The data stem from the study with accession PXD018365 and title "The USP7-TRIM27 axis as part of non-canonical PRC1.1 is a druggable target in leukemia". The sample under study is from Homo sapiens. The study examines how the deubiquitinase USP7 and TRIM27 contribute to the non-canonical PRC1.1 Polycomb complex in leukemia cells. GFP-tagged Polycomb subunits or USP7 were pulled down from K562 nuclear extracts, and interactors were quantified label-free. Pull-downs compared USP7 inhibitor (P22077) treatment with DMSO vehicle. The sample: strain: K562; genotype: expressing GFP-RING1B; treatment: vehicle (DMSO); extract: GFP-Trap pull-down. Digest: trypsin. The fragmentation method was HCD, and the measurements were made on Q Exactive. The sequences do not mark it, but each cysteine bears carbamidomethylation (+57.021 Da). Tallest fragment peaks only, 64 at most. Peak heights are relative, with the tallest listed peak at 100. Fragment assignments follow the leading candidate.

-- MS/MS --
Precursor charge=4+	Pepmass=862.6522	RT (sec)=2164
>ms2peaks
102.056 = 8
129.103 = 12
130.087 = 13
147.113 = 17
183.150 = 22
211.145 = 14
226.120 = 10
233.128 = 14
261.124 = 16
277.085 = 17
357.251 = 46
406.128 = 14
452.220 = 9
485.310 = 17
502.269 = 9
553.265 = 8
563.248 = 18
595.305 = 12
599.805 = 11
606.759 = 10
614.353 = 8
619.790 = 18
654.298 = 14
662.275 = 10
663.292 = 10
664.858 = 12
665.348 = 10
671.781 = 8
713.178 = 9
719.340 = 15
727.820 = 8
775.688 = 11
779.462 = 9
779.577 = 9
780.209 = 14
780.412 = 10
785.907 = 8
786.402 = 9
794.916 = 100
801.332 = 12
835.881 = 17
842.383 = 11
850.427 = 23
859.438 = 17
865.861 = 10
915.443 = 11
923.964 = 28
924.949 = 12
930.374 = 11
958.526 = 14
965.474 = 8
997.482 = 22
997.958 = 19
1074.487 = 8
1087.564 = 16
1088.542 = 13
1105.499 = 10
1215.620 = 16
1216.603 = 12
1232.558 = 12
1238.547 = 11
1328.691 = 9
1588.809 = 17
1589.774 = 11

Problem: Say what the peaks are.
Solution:
ion	m/z
y1 +K	147.11
y3 +PL	357.25
y5 +GA	485.31
y6 +E	614.35
y9 +SKE	958.53
y10 +E	1087.56
y11 +Q	1215.62
y12 +L	1328.69
y12++	664.86
y14 +PY	1588.81
y14++	794.92
y15++ +E	859.44
y16++ +E	923.96
y17++ +M(ox)	997.48
y19++ +SE	1105.50
y20+++ +D	775.69
b2 +LP	211.15
b6	719.34
b11	1238.55
b11++	619.79
b12++ +S	663.29
b13++ +E	727.82
b14++ +M(ox)	801.33
b15++ +E	865.86
b16++ +E	930.37
y1-H2O	129.10
y1-NH3	130.09
y11-NH3++	599.81
y14-H2O++	785.91
y14-NH3++	786.40
y15-H2O++	850.43
y16-NH3++	915.44
y17-CH4SO++	965.47
b8-H2O++	452.22
b10-H2O++	553.27
b12-H2O++	654.30
a2	183.15
int PQ	226.12
int PY-CO	233.13
int PY	261.12
int EM(ox)	277.09
int EM(ox)E	406.13
int PYLQ	502.27
imm E	102.06

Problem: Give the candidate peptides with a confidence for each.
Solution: LPQQDHTTTTDSEM(ox)EEPYLQESKEEGAPLK (very high, 99%)

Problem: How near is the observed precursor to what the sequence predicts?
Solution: Compared with the calculated m/z (862.6491), the error amounts to +3.6 ppm.

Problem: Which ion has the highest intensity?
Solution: The ion y14++ gives the peak at m/z 794.916; it corresponds to the last 14 residues (PYLQESKEEGAPLK), charge 2+.

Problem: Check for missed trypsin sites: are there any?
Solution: Cleavage was missed after K23, for a total of 1.

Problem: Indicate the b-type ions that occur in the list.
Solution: b2, b6, b11, b12, b13, b14, b15 and b16.